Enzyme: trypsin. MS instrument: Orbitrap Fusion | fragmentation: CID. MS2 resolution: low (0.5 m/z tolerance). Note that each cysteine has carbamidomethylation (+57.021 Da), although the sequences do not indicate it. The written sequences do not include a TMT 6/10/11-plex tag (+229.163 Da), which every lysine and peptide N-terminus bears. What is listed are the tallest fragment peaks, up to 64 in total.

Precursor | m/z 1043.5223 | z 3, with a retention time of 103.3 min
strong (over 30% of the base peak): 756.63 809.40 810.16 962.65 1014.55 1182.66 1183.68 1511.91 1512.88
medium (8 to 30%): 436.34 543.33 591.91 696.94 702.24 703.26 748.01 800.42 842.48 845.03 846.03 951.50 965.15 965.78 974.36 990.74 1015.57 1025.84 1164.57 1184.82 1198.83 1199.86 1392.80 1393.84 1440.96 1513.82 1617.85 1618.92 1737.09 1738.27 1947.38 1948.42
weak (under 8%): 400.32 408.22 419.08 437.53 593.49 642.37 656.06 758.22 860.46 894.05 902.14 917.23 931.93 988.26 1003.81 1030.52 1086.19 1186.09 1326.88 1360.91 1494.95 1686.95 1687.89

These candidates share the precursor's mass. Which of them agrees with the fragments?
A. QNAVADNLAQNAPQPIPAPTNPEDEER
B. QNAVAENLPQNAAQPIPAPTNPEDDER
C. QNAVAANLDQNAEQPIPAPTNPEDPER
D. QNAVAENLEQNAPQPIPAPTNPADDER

The answer is QNAVAENLEQNAPQPIPAPTNPADDER, option D. b and y ions that find a matching peak: 4 for A, 7 for B, 3 for C and 24 for D.

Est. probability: 0.99
Explained peaks: y3 = 419.08, y6 = 702.24, y9 = 1014.55, y11 = 1182.66, y11^2+ = 591.91, y13 = 1392.80, y13^2+ = 696.94, y15 = 1617.85, y15^2+ = 809.40, y16^2+ = 845.03, y17^2+ = 902.14, y19^2+ = 1030.52, b4 = 642.37, b6 = 842.48, b9 = 1198.83, b10 = 1326.88, b11 = 1440.96, b12 = 1511.91, b12^2+ = 756.63, b14 = 1737.09, b16 = 1947.38, b16^2+ = 974.36, y11-H2O = 1164.57, b12-NH3 = 1494.95, b16-H2O^2+ = 965.15, b3 or y10^2+ = 543.33, y6 M+1 = 703.26, y9 M+1 = 1015.57, y11 M+1 = 1183.68, b9 M+1 = 1199.86, y13 M+1 = 1393.84, b12 M+1 = 1512.88, y15 M+1 = 1618.92, b14 M+1 = 1738.27, b16 M+1 = 1948.42